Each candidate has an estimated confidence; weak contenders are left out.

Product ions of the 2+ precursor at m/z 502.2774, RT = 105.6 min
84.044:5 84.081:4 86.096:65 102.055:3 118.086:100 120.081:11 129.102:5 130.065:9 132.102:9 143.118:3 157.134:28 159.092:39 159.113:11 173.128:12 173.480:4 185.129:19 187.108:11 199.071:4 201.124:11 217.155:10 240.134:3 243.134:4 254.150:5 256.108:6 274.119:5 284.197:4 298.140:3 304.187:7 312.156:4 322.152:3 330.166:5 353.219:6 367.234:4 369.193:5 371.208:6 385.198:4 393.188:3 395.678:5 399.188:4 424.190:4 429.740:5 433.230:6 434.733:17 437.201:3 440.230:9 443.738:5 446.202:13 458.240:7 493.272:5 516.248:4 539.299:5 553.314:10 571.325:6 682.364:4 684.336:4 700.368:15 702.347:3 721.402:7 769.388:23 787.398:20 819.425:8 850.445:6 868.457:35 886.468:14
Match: ALWSLESVV (high, 99%)
Mods: none
Elemental formula: C47H74N10O14
Intensity explained: 74%
Order not fixed by the main ion series: A1-L2
Ions assigned: [(118.086, "y1"), (86.096, "Imm-L/I"), (159.092, "Imm-W"), (868.457, "b8-18"), (157.134, "a2"), (769.388, "b7-18"), (787.398, "b7"), (185.129, "b2"), (700.368, "b6"), (886.468, "b8"), (173.128, "int(SL-28)"), (187.108, "int(SV)"), (201.124, "int(SL)"), (159.113, "int(SV-28)"), (217.155, "y2"), (553.314, "b5-18"), (440.230, "b4-18"), (819.425, "y7"), (304.187, "y3"), (458.240, "b4"), (371.208, "b3"), (433.230, "y4"), (571.325, "b5"), (256.108, "int(WS-18)"), (493.272, "prec-18^2+"), (274.119, "int(WS)"), (84.044, "Imm-E-18"), (330.166, "int(SLE)"), (312.156, "int(SLE-18)"), (516.248, "int(WSLE)"), (243.134, "int(LE)"), (102.055, "Imm-E")]

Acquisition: The sample was sourced from Homo sapiens. Experimental condition: run type: fraction series; strain: SK-N-MC expressing HLA-A*02:01; material: cells; health: Ewing sarcoma; treatment: interferon gamma; dose: 100 IU/mL; time: 24 h; extract: HLA class I peptides (bb7.2 immunoprecipitation); fraction: 7. The spectra come from peptides that were not subjected to protease digestion. Measured on Orbitrap Fusion (HCD).